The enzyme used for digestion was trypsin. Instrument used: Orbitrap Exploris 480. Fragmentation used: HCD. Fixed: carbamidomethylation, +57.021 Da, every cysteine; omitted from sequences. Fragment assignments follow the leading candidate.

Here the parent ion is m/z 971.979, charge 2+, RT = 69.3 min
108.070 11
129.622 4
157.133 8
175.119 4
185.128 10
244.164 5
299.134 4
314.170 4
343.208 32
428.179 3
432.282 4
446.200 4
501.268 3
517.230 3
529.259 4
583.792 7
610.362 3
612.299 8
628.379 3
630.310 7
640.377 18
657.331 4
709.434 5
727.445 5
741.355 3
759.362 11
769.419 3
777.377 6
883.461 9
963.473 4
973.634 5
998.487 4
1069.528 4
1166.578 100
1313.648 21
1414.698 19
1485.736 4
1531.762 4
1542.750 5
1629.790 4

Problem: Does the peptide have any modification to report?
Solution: No, nothing to report.

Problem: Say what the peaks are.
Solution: y1 (175.119); y3 (343.208); y6 (640.377); y7 (769.419); y8 (883.461); y9 (998.487); y10 (1069.528); y11 (1166.578); y11^2 (583.792); y12 (1313.648); y12^2 (657.331); y13 (1414.698); y14 (1485.736); y15 (1542.750); y16 (1629.790); b2 (185.128); b3 (314.170); b6 (529.259); b7 (630.310); b8 (777.377); b7-H2O (612.299); b8-H2O (759.362); a2 (157.133); a6 (501.268); precursor-NH3^2 (963.473); int. NEPS (428.179)

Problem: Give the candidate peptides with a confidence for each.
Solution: ALESGATFPADNEPSIPAR
Chance of being right: 0.99

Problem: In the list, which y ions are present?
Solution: y1, y3, y6, y7, y8, y9, y10, y11, y12, y13, y14, y15 and y16.

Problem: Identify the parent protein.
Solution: Xylosidase/arabinosidase (xsa_1, A0A6N2WHZ2, Bacteroides intestinalis), residues 168 to 186 (other genes whose proteins hold it: 2).

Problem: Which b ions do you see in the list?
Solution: b2, b3, b6, b7 and b8.